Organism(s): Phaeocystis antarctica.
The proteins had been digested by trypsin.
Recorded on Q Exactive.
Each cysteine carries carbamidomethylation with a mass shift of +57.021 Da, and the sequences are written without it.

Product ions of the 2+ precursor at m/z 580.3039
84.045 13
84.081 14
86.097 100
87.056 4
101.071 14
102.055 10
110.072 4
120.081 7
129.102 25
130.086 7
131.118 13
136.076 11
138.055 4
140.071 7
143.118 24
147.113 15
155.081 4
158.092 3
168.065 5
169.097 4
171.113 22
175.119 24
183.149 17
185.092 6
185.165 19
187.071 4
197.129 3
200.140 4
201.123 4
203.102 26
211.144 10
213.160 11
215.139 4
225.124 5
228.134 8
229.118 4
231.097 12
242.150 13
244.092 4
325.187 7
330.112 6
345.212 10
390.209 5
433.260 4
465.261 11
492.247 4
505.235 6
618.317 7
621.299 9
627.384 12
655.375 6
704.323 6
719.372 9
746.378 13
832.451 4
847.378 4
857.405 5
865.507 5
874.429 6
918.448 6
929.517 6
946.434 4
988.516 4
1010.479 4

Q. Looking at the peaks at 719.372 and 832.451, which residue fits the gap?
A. The spacing of 113.079 matches leucine or isoleucine (L/I), whose residue mass is 113.084.

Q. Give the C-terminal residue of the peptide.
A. Lysine (K).

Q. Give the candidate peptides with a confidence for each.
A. TEPLNLM(ox)PTK (99%)

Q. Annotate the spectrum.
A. imm E-H2O at 84.045; imm K-NH3 at 84.081; imm L/I at 86.097; imm N at 87.056; imm E at 102.055; y1-H2O at 129.102; y1-NH3 at 130.086; y1 at 147.113; a2 at 203.102; b2 at 231.097; internal PLN at 325.187; y3 at 345.212; y8-CH4SO 2+ at 433.260; y8 2+ at 465.261; y4 at 492.247; y6-CH4SO at 655.375; y6 at 719.372; y7 at 832.451; y8-CH4SO at 865.507; y8 at 929.517

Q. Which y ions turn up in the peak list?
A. y1, y3, y4, y6, y7 and y8.